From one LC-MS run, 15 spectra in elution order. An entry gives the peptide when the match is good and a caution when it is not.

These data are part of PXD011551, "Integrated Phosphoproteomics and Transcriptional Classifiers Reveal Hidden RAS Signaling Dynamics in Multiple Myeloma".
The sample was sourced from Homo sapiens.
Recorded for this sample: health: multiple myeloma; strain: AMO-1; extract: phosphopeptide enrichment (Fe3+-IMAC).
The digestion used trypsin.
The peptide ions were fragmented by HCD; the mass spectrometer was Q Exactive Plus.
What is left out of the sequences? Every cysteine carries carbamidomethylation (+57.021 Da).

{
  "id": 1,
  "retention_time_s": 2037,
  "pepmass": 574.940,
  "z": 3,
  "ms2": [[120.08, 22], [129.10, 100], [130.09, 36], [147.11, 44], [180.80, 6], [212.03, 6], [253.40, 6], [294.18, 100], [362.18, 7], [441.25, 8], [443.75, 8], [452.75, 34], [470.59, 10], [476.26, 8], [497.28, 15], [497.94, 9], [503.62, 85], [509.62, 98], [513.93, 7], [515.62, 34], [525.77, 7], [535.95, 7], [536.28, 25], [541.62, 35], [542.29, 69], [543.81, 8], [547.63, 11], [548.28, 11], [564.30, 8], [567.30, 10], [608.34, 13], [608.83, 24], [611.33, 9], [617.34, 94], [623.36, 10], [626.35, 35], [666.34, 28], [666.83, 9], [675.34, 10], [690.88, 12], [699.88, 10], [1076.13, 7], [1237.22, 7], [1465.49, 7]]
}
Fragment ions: nothing assigned
Top hit: unknown

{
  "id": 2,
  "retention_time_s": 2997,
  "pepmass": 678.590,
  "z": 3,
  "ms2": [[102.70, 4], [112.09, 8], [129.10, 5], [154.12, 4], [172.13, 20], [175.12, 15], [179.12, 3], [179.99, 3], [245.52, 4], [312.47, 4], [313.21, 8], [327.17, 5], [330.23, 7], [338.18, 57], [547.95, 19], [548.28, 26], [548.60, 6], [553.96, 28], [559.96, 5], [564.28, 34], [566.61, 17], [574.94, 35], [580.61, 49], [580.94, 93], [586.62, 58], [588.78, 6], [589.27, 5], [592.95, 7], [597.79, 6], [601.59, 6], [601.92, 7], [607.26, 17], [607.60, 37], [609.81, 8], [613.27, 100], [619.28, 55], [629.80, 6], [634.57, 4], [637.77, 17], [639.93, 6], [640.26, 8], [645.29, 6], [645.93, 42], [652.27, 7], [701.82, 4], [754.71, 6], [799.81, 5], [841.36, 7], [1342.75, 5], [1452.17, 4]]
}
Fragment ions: nothing assigned
Top hit: not identified

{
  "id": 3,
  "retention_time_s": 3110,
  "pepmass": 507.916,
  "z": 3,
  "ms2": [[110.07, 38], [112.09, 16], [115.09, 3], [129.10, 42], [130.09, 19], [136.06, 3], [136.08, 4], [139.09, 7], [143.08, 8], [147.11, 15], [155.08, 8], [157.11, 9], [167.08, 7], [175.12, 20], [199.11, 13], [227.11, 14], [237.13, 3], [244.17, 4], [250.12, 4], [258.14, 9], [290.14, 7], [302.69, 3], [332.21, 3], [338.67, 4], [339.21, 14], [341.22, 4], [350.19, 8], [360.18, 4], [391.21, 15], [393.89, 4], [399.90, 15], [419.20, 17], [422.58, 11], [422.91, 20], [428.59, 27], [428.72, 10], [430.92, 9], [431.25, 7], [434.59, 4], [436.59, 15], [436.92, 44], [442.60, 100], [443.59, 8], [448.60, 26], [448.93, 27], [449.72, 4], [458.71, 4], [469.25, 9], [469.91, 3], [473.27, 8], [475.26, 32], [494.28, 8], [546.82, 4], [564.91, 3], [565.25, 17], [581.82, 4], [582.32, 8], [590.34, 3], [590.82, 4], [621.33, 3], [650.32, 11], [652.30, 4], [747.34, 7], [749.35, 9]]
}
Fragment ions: nothing assigned
Top hit: unknown

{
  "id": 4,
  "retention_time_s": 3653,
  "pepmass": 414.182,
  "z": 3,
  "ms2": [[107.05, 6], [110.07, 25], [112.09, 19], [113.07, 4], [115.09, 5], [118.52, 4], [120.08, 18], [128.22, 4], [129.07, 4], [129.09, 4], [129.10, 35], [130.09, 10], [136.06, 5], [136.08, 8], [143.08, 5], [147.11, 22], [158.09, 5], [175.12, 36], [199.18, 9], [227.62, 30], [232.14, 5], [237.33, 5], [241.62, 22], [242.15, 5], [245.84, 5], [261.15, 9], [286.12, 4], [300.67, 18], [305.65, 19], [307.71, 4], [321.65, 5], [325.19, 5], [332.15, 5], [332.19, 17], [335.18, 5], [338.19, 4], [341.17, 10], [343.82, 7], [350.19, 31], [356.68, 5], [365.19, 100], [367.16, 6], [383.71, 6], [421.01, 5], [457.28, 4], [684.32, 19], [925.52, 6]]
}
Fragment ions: nothing assigned
Top hit: no reliable match

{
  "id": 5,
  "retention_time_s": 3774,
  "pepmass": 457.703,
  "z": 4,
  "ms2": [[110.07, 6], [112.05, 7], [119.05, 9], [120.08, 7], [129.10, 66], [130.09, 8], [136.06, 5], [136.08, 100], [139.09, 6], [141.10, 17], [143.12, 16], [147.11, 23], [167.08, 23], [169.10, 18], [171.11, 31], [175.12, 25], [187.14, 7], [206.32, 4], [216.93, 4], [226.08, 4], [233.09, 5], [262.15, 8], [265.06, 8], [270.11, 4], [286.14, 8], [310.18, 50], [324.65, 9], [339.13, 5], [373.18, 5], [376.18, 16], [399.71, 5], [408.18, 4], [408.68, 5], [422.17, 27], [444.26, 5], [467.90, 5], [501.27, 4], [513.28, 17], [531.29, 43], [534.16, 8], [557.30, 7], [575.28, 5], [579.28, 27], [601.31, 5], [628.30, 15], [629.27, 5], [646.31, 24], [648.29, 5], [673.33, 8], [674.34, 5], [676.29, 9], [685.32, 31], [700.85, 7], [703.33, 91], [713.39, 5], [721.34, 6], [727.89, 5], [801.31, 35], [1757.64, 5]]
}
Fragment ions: nothing assigned
Top hit: no peptide assigned

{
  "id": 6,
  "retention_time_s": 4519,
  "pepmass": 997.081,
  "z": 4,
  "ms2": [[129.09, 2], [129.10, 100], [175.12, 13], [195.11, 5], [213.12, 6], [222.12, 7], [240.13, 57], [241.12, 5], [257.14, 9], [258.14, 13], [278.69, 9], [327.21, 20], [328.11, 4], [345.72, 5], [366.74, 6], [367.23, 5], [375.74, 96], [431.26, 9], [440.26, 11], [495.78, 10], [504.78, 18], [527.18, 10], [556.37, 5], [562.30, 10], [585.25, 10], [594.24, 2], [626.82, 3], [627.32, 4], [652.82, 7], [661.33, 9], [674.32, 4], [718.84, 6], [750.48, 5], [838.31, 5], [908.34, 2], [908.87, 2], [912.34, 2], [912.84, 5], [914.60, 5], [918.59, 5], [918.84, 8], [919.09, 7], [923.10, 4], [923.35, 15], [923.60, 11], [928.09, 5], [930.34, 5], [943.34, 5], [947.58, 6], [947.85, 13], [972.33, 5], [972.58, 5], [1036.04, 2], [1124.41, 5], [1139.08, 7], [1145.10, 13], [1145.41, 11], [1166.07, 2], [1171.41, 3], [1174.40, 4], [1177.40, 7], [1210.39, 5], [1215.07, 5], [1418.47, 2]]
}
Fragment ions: nothing assigned
Top hit: unassigned

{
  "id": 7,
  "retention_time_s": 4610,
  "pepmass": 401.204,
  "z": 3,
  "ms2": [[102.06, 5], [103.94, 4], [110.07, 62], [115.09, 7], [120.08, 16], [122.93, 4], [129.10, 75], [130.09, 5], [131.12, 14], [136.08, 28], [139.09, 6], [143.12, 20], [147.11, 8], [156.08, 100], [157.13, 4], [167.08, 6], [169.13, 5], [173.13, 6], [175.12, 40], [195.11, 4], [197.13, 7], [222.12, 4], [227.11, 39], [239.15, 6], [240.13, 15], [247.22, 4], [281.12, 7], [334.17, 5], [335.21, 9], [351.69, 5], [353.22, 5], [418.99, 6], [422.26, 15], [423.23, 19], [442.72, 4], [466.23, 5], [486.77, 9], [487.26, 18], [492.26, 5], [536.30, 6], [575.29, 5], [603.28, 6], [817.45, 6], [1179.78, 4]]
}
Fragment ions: nothing assigned
Top hit: unassigned

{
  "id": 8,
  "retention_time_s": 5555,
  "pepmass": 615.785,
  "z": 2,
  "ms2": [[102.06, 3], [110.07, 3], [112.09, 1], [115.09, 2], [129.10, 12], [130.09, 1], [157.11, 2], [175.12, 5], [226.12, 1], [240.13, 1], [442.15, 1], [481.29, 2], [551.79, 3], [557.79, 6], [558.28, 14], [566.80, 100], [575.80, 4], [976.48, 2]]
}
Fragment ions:
y1 175.12
b5 481.29
y1-H2O 157.11
y10-H3PO4 976.48
p-H3PO4²⁺ 566.80
imm(R-NH3) 112.09
Top hit: RGGPIS[Phospho]FSSSR
Confidence: unlikely
Next best: RGGPISFS[Phospho]SSR - unlikely; RGGPISFSSS[Phospho]R - unlikely; RGGPISFSS[Phospho]SR - unlikely

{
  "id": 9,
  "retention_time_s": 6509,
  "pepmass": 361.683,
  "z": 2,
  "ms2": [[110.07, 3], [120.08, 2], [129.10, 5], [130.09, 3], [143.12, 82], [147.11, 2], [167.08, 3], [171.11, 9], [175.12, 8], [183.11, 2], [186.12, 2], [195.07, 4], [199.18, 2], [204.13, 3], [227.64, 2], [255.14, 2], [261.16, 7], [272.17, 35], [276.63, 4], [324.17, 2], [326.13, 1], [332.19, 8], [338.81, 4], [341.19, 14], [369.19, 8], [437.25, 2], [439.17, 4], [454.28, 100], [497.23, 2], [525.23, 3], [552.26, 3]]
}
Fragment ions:
y1 147.11
y2 204.13
y3 261.16
y1-H2O 129.10
y1-NH3 130.09
y2-H2O 186.12
Top hit: MSSRGGK
Confidence: possible

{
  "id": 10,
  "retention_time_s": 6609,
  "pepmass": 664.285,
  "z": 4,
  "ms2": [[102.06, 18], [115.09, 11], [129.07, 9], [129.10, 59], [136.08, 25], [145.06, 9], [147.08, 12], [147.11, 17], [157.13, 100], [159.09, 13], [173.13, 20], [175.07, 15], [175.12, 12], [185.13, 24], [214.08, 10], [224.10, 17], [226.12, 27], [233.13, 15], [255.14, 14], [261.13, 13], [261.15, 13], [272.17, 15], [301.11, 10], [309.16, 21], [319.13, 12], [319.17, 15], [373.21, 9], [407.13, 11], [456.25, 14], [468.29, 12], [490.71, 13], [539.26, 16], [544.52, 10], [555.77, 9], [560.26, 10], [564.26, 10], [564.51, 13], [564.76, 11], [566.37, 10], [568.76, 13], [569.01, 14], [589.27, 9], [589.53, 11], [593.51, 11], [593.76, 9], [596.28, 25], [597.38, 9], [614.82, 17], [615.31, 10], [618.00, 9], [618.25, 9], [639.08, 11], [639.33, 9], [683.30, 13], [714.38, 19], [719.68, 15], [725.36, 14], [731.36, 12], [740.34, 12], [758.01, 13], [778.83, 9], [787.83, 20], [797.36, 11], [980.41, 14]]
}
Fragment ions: nothing assigned
Top hit: no reliable match

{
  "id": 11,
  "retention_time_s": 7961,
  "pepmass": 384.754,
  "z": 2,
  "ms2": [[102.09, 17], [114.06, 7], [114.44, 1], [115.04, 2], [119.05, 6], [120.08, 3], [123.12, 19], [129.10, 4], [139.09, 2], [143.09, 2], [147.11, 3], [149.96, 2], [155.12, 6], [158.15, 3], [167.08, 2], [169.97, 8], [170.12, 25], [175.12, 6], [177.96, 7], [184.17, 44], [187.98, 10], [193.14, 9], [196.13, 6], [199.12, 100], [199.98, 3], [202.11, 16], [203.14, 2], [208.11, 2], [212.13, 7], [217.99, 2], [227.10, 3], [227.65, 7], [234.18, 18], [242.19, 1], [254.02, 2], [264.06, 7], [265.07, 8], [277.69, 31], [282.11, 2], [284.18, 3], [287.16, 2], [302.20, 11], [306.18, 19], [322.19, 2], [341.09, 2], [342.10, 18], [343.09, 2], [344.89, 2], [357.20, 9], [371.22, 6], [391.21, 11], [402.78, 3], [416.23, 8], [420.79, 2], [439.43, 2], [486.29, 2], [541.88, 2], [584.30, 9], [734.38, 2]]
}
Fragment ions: nothing assigned
Top hit: no reliable match

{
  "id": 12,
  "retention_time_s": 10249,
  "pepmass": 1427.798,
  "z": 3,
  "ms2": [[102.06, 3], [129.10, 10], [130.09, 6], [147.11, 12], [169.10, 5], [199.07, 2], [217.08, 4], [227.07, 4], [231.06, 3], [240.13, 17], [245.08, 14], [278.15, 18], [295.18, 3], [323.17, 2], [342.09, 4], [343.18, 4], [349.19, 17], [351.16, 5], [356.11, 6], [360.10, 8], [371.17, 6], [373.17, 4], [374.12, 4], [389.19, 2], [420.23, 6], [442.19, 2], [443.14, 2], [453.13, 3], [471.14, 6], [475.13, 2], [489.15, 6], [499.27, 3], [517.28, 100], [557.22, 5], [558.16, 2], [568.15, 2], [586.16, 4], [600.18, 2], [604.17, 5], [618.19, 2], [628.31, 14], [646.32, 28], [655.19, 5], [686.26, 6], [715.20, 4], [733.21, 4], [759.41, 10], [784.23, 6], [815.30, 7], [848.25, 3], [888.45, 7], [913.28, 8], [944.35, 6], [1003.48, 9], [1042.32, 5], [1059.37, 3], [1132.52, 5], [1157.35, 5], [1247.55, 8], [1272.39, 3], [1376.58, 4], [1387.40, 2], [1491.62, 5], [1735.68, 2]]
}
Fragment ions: nothing assigned
Top hit: unknown

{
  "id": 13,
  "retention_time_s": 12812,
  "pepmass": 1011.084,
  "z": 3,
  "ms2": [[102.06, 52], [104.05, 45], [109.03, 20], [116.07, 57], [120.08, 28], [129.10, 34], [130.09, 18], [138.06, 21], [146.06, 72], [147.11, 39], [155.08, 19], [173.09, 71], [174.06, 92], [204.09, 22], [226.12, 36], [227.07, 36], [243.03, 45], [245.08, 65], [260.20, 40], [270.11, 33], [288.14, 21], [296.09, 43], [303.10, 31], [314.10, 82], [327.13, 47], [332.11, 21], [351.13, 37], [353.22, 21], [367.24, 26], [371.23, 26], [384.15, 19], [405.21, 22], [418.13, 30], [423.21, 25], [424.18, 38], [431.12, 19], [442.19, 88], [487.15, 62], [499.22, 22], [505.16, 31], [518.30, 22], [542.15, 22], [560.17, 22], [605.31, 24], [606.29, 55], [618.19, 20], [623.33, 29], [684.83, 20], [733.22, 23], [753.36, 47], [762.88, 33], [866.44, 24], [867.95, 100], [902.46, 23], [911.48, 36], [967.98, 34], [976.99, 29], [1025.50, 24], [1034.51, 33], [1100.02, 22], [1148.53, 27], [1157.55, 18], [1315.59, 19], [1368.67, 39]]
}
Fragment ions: nothing assigned
Top hit: none found

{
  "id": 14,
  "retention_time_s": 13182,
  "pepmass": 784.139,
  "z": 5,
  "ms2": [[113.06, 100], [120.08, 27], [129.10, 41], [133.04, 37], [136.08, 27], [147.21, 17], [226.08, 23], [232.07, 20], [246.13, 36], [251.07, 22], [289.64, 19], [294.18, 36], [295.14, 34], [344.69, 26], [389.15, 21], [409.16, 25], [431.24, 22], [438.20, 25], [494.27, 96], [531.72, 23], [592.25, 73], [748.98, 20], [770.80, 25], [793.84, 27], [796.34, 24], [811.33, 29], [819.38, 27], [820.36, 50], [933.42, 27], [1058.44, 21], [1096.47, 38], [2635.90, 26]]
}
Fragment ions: nothing assigned
Top hit: no peptide assigned

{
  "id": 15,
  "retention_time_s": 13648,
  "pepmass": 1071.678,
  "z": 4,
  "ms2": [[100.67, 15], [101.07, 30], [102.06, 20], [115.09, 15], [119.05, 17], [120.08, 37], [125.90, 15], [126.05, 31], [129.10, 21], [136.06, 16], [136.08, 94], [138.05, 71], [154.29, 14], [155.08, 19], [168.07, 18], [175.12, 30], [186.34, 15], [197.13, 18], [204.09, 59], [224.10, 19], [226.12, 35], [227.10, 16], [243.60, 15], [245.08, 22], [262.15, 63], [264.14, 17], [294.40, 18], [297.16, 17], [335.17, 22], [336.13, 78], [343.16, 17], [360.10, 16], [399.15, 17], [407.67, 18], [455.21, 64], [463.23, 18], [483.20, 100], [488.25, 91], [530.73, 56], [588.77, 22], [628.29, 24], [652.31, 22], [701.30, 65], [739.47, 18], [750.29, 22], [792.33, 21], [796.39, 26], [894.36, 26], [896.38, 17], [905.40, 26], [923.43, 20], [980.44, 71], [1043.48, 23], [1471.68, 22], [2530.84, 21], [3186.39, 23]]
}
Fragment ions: nothing assigned
Top hit: no reliable match